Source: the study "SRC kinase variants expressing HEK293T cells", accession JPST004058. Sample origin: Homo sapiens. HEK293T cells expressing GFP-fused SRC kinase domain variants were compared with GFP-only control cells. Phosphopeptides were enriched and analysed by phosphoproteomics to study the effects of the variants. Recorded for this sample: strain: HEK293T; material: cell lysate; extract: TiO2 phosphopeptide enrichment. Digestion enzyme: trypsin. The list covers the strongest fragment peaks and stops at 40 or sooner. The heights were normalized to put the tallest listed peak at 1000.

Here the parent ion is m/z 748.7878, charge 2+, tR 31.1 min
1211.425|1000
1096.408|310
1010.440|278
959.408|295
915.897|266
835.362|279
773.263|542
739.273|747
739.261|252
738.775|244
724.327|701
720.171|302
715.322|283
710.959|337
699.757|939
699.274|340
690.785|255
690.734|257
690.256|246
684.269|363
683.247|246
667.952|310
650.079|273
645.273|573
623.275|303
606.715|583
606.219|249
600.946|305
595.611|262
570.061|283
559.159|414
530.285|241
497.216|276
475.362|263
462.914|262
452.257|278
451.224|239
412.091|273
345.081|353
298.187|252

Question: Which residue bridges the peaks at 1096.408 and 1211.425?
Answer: The match is aspartate (D): gap 115.017, residue mass 115.027.

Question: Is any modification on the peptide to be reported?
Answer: Yes, the peptide has phosphorylation on Y4.

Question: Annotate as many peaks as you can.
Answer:
- 451.224: y3+
- 623.275: y5+
- 724.327: y6+
- 1096.408: y8+
- 1211.425: y9+
- 606.219: y9++
- 773.263: b5+
- 835.362: y7-H2O+
- 690.256: y10-H2O++
- 690.734: y10-NH3++

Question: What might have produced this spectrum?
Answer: VWDY[Phospho]ETGDFER
Chance of being right: 0.99

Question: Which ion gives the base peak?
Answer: m/z 1211.425 represents y9+, namely the last 9 residues (DYETGDFER), charge 1+.

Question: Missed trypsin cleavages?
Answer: No missed sites.